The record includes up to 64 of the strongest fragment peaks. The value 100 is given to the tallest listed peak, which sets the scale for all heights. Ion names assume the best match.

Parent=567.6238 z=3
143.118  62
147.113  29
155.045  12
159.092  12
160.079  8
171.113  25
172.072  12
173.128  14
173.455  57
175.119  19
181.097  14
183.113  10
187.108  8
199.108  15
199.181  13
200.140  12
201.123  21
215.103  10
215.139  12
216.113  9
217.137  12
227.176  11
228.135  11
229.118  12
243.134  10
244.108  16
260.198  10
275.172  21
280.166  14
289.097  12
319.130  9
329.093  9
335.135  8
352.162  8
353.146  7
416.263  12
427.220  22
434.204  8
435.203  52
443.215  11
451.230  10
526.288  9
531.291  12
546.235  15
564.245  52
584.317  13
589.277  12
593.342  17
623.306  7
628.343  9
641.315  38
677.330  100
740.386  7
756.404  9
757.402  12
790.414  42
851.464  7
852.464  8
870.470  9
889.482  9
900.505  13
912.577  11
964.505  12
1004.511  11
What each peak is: 147.113 (y1 +K), 275.172 (y3 +GA), 435.203 (y4 +C(+57.02)), 564.245 (y5 +E), 677.330 (y6 +L), 790.414 (y7 +I), 889.482 (y8 +V), 1004.511 (y9 +D), 172.072 (b2 +GN), 200.140 (y2-H2O), 201.123 (y2-NH3), 546.235 (y5-H2O), 155.045 (b2-NH3), 352.162 (b4-H2O), 353.146 (b4-NH3), 451.230 (b5-H2O), 289.097 (int. C(+57.02)GA), 427.220 (int. PTVE), 443.215 (int. VEVD), 526.288 (int. PTVEV), 641.315 (int. PTVEVD)
Candidates: {"GNPTVEVDVILEC(+57.02)GAK": "very strong"}
Modifications: carbamidomethylation on C13; Elemental formula: C72H121N19O26S; Monoisotopic mass: 1699.8451 Da; Precursor error: +2.6 ppm; Bonds covered: 9 of 15; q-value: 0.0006; Taxon: Fusobacterium nucleatum

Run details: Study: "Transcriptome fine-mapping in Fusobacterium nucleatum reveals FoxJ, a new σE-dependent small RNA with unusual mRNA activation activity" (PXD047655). Derived from Fusobacterium nucleatum subsp. nucleatum ATCC 23726. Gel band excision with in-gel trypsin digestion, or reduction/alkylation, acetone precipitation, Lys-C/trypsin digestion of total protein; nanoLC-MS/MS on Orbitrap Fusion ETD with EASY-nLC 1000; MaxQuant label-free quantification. Sample conditions: strain: ATCC 23726; material: cells; genome: NZ_CP028109.1. Enzyme: trypsin. The mass spectrometer used was Orbitrap Fusion, with HCD as the fragmentation method.